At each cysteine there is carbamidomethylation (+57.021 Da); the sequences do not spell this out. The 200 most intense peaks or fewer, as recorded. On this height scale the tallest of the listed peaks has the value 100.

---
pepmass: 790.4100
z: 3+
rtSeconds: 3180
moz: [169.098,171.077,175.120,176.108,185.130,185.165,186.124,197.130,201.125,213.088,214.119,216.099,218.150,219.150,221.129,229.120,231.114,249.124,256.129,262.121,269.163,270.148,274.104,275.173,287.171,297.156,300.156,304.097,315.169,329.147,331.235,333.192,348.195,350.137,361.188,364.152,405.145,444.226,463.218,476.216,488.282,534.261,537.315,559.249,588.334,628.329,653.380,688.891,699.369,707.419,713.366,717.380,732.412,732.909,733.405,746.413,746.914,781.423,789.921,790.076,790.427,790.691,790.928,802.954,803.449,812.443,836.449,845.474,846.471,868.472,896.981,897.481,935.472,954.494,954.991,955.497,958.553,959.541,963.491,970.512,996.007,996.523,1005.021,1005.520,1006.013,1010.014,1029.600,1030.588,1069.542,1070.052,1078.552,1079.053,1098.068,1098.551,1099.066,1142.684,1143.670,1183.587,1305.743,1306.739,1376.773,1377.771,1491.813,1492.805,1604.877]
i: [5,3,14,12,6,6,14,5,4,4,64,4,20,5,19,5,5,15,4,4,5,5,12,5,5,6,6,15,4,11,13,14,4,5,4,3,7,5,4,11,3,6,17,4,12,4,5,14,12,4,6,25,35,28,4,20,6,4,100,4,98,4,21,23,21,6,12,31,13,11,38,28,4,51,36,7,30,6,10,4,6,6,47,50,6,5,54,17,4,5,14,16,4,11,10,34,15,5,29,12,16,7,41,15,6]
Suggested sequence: GGVFTDGMIDAYLALKEQELAK
Assignment confidence: low
Other contenders: GGVFTDGMLDAYLALKEQELAK, low
Annotation (top candidate):
  185.130 internal-LA
  186.124 a3
  201.125 y2-NH3
  214.119 b3
  218.150 y2
  221.129 internal-FT-CO
  229.120 internal-ID
  231.114 internal-FT-H2O
  249.124 internal-FT
  274.104 internal-TDG
  300.156 internal-IDA
  304.097 internal-DGM
  331.235 y3
  333.192 a4
  348.195 internal-VFT
  350.137 internal-DAY
  361.188 b4
  364.152 internal-FTD
  405.145 internal-TDGM
  444.226 b5-H2O
  463.218 internal-VFTD
  559.249 b6-H2O
  588.334 y5
  653.380 y11^2+
  688.891 y12^2+
  699.369 y6-H2O
  717.380 y6
  746.413 y13^2+
  746.914 y13^2+ iso1
  802.954 y14^2+
  803.449 y14^2+ iso1
  845.474 y7
  846.471 y7 iso1
  868.472 y15^2+
  896.981 y16^2+
  897.481 y16^2+ iso1
  954.494 y17^2+
  954.991 y17^2+ iso1
  955.497 y17^2+ iso2
  958.553 y8
  996.007 y18-H2O^2+
  996.523 y18-NH3^2+
  1005.021 y18^2+
  1005.520 y18^2+ iso1
  1006.013 y18^2+ iso2
  1029.600 y9
  1069.542 y19-H2O^2+
  1070.052 y19-H2O^2+ iso1
  1078.552 y19^2+
  1079.053 y19^2+ iso1
  1142.684 y10
  1305.743 y11
  1306.739 y11 iso1
  1376.773 y12
  1377.771 y12 iso1
  1491.813 y13
  1492.805 y13 iso1
  1604.877 y14

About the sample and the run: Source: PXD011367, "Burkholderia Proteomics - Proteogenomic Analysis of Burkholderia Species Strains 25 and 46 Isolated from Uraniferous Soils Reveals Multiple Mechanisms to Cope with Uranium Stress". The sample derives from Burkholderia sp. H5.7(2011). Experimental condition: strain: SRS-46; genome: SAMN08567954; material: cells; treatment: untreated (no uranium); dose: 0 µM uranium; time: 1 day; medium: 4 M medium with 0.04% yeast extract. The digestion used trypsin. The spectra were recorded on Q Exactive.